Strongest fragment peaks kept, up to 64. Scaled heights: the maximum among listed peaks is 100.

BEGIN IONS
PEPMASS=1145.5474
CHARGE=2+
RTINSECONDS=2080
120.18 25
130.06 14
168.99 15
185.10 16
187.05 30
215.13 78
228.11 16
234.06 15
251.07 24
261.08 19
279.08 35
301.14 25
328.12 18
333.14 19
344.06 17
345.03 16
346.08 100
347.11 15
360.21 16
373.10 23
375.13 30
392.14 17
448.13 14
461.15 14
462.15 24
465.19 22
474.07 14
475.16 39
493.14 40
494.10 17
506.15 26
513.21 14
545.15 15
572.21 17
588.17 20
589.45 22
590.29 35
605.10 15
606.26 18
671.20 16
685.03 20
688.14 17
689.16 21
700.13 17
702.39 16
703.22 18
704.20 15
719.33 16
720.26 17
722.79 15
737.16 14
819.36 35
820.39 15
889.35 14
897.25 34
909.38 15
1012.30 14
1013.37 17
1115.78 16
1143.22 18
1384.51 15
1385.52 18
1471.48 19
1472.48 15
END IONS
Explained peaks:
y3	333.14
y4	462.15
y5	590.29
y6	737.16
y7	897.25
y8	1012.30
y11	1384.51
y12	1471.48
b2	215.13
b3	346.08
b4	493.14
b5	606.26
b6	720.26
b7	819.36
y1-NH3	130.06
y2-H2O	228.11
y5-H2O	572.21
y6-H2O	719.33
b3-H2O	328.12
b4-H2O	475.16
b5-H2O	588.17
b6-NH3	703.22
b8-NH3	889.35
a2	187.05
a4	465.19
b4 isotope	494.10
b7 isotope	820.39
y12 isotope	1472.48
Assignment: TLMFINVSPFQDC[Carbamidomethyl]FQESVK, probability 99%
Modified residues: carbamidomethylation on C13; Explained intensity: 53%; Backbone bonds with an ion: 13 of 18; From protein: Protein claret segregational (ncd, P20480); Protein positions: 641-659; Species: Drosophila melanogaster; Order taken from the database: T1-L2, P9-Q11, S17-K19

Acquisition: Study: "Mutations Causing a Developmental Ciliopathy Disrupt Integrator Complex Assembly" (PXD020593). Organisms in this study: Drosophila melanogaster and Homo sapiens. Sample details: strain: S2. The proteins underwent trypsin digestion. The measurements were made on Orbitrap Fusion. Fragment masses are of low resolution, good to about 0.5 m/z.